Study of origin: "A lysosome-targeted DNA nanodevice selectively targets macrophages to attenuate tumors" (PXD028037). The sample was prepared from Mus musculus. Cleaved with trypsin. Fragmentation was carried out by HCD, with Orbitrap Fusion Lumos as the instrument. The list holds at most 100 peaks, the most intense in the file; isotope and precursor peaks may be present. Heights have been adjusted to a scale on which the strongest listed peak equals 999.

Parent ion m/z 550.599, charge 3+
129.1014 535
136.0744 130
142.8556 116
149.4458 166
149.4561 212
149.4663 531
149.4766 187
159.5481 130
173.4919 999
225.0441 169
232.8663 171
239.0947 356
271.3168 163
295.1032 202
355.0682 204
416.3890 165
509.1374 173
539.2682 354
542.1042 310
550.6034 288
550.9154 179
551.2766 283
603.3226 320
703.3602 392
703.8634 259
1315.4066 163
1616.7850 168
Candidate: DEAEKPARPC(cam)SPHR (0.60)
Fragment annotation: 539.27 = y9²⁺, 603.32 = y10²⁺, 703.36 = y12²⁺, 703.86 = y12²⁺+i